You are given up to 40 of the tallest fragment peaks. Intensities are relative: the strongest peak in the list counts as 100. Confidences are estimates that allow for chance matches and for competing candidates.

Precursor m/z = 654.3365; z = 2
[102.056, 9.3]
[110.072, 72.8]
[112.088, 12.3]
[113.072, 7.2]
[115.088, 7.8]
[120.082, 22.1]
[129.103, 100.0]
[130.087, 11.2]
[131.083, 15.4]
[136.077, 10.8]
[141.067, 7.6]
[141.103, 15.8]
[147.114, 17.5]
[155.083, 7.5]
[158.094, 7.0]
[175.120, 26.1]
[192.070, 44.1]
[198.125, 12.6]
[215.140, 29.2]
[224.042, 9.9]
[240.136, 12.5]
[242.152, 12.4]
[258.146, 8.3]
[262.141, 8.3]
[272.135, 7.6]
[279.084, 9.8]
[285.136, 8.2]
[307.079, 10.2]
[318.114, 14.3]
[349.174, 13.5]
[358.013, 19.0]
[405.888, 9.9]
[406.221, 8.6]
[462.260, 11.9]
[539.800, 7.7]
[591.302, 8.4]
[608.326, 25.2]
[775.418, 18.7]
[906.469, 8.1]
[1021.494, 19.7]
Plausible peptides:
1. [+57.0215]-TKDMALELSDK (75%)
Precursor neutral mass: 1306.658 Da
Matched peaks:
[102.056, 9.3] imm(E)
[110.072, 72.8] ?
[112.088, 12.3] ?
[113.072, 7.2] ?
[115.088, 7.8] ?
[120.082, 22.1] ?
[129.103, 100.0] y1-H2O+
[130.087, 11.2] y1-NH3+
[131.083, 15.4] a1+
[136.077, 10.8] ?
[141.067, 7.6] ?
[141.103, 15.8] ?
[147.114, 17.5] y1+
[155.083, 7.5] ?
[158.094, 7.0] ?
[175.120, 26.1] ?
[192.070, 44.1] ?
[198.125, 12.6] ?
[215.140, 29.2] ?
[224.042, 9.9] ?
[240.136, 12.5] ?
[242.152, 12.4] ?
[258.146, 8.3] ?
[262.141, 8.3] y2+
[272.135, 7.6] ?
[279.084, 9.8] ?
[285.136, 8.2] ?
[307.079, 10.2] ?
[318.114, 14.3] ?
[349.174, 13.5] y3+
[358.013, 19.0] ?
[405.888, 9.9] ?
[406.221, 8.6] ?
[462.260, 11.9] y4+
[539.800, 7.7] ?
[591.302, 8.4] y5+
[608.326, 25.2] ?
[775.418, 18.7] y7+
[906.469, 8.1] y8+
[1021.494, 19.7] y9+

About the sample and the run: Source species: Mycolicibacterium smegmatis MC2 155. Conditions of this sample: strain: MC2155; treatment: anti-FLAG co-immunoprecipitation. Digest: trypsin. These spectra were measured on Q Exactive.